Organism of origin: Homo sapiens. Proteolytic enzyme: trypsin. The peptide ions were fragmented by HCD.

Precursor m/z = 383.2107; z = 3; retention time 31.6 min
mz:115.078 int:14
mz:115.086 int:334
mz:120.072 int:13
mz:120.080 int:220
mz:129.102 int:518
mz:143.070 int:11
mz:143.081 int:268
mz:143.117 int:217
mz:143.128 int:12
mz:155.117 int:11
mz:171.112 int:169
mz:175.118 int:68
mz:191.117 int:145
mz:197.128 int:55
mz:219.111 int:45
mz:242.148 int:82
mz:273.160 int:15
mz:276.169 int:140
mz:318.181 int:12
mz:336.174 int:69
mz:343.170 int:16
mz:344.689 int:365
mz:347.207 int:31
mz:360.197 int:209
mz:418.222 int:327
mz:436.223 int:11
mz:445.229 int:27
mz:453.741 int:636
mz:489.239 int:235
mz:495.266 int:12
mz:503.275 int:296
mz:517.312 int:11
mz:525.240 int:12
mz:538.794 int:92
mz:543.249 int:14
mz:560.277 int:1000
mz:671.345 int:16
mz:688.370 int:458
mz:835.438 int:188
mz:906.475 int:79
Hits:
#1 AAVAFKAEGQR - 99%
PTMs: none | Molecular formula: C50H82N16O15 | Explained intensity: 89% | Source protein: Tetratricopeptide repeat protein 9B (TTC9B, Q8N6N2) | Taxon: Homo sapiens | Measured neutral mass: 1146.610 Da | Order not fixed by the main ion series: G9-Q10
Peak identities: 115.086 (a2), 120.080 (imm(F)), 143.081 (b2), 143.117 (AV-CO internal), 171.112 (AV internal), 175.118 (y1), 191.117 (AF-CO internal), 219.111 (AF internal), 242.148 (b3), 276.169 (FK internal), 318.181 (VAF internal), 336.174 (y6-NH3++), 343.170 (y3-NH3), 344.689 (y6++), 347.207 (AFK internal), 360.197 (y3), 418.222 (y7++), 445.229 (y8-NH3++), 453.741 (y8++), 489.239 (y4), 503.275 (y9++), 538.794 (y10++), 543.249 (y5-NH3), 560.277 (y5), 671.345 (y6-NH3), 688.370 (y6), 835.438 (y7), 906.475 (y8)